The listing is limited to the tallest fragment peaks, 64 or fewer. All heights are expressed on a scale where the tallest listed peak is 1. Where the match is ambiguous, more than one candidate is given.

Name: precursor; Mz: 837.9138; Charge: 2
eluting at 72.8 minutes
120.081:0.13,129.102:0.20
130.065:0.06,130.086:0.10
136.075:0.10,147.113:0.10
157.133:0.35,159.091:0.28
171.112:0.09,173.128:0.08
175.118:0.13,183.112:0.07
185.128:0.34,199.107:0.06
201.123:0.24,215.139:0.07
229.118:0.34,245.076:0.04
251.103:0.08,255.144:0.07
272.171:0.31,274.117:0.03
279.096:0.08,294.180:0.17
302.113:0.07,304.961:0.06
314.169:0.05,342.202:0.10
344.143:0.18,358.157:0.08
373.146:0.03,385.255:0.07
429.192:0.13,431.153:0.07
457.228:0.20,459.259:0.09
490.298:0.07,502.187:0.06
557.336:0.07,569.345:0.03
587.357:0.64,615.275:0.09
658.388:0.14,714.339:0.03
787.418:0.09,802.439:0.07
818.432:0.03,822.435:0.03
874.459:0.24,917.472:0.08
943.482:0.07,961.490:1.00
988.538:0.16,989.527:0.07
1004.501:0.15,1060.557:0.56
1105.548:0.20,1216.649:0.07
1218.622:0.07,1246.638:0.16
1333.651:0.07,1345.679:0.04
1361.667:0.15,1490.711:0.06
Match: ALEDWVSSETTALPR (99%)
Mods: none | Calculated monoisotopic mass: 1673.8261 Da | Share of listed intensity explained: 51% | Cleavages seen: 12 of 14 | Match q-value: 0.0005 | Protein: DDB1- and CUL4-associated factor 8 (Dcaf8, Q8N7N5) | Neutral mass: 1673.813 Da
Fragment annotation:
961.490  y9+
1060.557  y10+
157.133  a2+
185.128  b2+
272.171  y2+
159.091  W immonium
874.459  y8+
1246.638  y11+
1361.667  y12+
658.388  y6+
175.118  y1+
429.192  b4+
787.418  y7+
615.275  b5+
358.157  internal LED
557.336  y5+
943.482  y9-H2O+
255.144  y2-NH3+
385.255  y3+
302.113  internal DW
431.153  internal EDW
1490.711  y13+
314.169  b3+
245.076  internal ED
274.117  internal DW-CO
714.339  b6+

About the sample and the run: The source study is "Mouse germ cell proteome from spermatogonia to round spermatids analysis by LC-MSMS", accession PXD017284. Biological source: Mus musculus. Recorded for this sample: material: male germ cells; fraction: fraction 2. Proteins were subjected to digestion with trypsin. Spectra were acquired by HCD fragmentation; the instrument was Q Exactive HF.